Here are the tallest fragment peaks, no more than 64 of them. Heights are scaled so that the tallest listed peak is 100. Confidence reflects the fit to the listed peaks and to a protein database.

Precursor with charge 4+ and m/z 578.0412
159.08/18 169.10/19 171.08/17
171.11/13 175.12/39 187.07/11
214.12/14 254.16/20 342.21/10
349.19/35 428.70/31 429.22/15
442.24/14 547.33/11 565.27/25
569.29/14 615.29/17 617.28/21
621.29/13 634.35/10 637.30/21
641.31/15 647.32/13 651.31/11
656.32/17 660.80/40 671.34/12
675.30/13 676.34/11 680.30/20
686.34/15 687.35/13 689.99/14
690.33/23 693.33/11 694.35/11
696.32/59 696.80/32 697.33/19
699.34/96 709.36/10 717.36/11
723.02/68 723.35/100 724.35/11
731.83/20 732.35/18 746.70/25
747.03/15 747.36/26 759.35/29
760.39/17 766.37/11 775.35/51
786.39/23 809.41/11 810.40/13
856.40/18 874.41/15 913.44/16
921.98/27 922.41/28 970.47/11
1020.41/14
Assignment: AAAPRPPVSAASGRPQDDTDSSR
Assignment confidence: very strong
Calculated monoisotopic mass: 2308.1156 Da; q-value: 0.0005; Protein: WAS/WASL-interacting protein family member 2 (WIPF2, Q8TF74); Location: 120-142; Species: Homo sapiens; Observed mass: 2308.136 Da; Stretches of unproven order: P4-V8, G13-R14, P15-D17, D18-D20
Peaks accounted for: 175.12 -> y1 | 214.12 -> b3 | 349.19 -> y3 | 617.28 -> y11 2+ | 660.80 -> y12 2+ | 680.30 -> y6 | 696.32 -> y13 2+ | 699.34 -> y20 3+ | 723.02 -> y21 3+ | 723.35 -> y21 3+ isotope | 731.83 -> y14 2+ | 746.70 -> y22 3+ | 775.35 -> y15 2+ | 913.44 -> y18-NH3 2+ | 1020.41 -> y9

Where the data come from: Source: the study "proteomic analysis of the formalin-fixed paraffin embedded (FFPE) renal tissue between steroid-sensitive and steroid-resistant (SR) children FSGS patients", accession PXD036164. The sample analysed here came from Homo sapiens. The peptides result from digestion with trypsin. Tandem mass spectra were obtained on Q Exactive HF by means of HCD fragmentation.